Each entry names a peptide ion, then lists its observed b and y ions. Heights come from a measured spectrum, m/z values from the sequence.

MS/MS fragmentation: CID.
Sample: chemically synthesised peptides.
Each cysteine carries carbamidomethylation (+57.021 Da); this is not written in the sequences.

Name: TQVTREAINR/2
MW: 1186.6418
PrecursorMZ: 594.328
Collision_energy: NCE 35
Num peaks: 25
175.119 170 y1
230.114 585 b2
289.162 145 y2
293.669 7 b5^2
329.182 133 b3
358.190 19 b6^2
379.717 75 y6^2
393.709 47 b7^2
402.246 169 y3
430.230 214 b4
430.241 214 y7^2
450.251 35 b8^2
473.283 845 y4
479.775 171 y8^2
507.272 33 b9^2
543.804 238 y9^2
586.331 999 b5
602.326 394 y5
715.373 570 b6
758.427 95 y6
786.410 335 b7
859.474 38 y7
899.495 692 b8
958.543 36 y8
1013.537 901 b9

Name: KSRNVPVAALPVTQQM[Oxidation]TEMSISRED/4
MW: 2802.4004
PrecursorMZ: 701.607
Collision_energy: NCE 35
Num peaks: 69
210.098 3 y3^2
216.134 2 b2
228.138 8 b6^3
261.161 6 b7^3
263.087 49 y2
284.840 3 b8^3
293.177 5 b5^2
308.519 2 b9^3
310.156 13 y5^2
346.214 16 b10^3
372.235 4 b3
378.565 13 b11^3
391.238 30 b7^2
411.587 15 b12^3
419.188 138 y3
419.192 138 y7^2
445.270 28 b13^3
462.275 57 b9^2
483.713 25 y8^2
486.278 18 b4
487.956 77 b14^3
506.221 231 y4
518.817 350 b10^2
530.642 101 b15^3
534.237 174 y9^2
567.343 18 b11^2
579.654 34 b16^3
585.347 56 b5
613.337 33 b17^3
619.305 82 y5
656.351 29 b18^3
667.401 125 b13^2
671.784 77 y11^2
682.399 75 b6
706.337 22 y6
729.042 129 b20^3
731.430 104 b14^2
781.468 15 b7
786.337 71 y13^2
795.747 518 b22^3
837.377 18 y7
847.781 999 b23^3
852.505 45 b8
868.977 23 b16^2
884.398 82 y15^2
892.442 227 y24^3
919.501 13 b17^2
923.542 27 b9
940.940 17 y16^2
966.420 17 y8
976.459 53 y17^2
1036.626 32 b10
1049.543 27 b19^2
1061.511 5 y19^2
1067.467 59 y9
1093.059 47 b20^2
1133.679 2 b11
1149.601 24 b21^2
1159.572 3 y21^2
1214.503 9 y10
1216.593 9 y22^2
1232.747 4 b12
1271.167 1 b23^2
1294.644 1 y23^2
1333.795 2 b13
1335.689 1 b24^2
1338.160 1 y24^2
1342.561 4 y11
1571.668 1 y13

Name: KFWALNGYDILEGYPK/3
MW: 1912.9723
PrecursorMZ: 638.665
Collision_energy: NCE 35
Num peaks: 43
204.118 1 y3^2
244.166 267 y2
267.147 3 b4^2
276.171 36 b2
297.150 4 y5^2
323.689 4 b5^2
353.692 66 y6^2
380.711 15 b6^2
407.229 334 y3
409.221 37 b7^2
410.234 116 y7^2
462.250 63 b3
464.250 645 y4
490.753 126 b8^2
533.287 118 b4
548.267 260 b9^2
549.279 98 y9^2
577.790 76 y10^2
593.293 918 y5
604.809 562 b10^2
646.371 212 b5
661.351 322 b11^2
691.354 59 y12^2
706.377 999 y6
725.872 595 b12^2
754.383 595 b13^2
760.414 65 b6
817.436 142 b7
819.461 298 y7
819.912 298 y14^2
835.914 924 b14^2
884.441 154 b15^2
893.446 64 y15^2
934.488 363 y8
980.499 85 b8
1095.526 216 b9
1097.551 28 y9
1154.573 18 y10
1208.610 143 b10
1268.616 3 y11
1321.694 14 b11
1450.737 1 b12
1507.758 2 b13

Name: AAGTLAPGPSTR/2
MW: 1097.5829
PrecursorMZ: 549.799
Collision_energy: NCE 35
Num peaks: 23
175.119 4 y1
200.103 3 b3
276.167 5 y2
301.151 32 b4
307.666 4 y6^2
343.185 28 y7^2
363.199 1 y3
414.235 129 b5
450.251 10 y9^2
460.251 14 y4
478.762 46 y10^2
485.272 442 b6
514.280 3 y11^2
517.273 28 y5
582.325 13 b7
614.326 999 y6
639.346 18 b8
685.363 358 y7
798.447 89 y8
823.431 5 b10
899.495 4 y9
924.479 5 b11
956.516 7 y10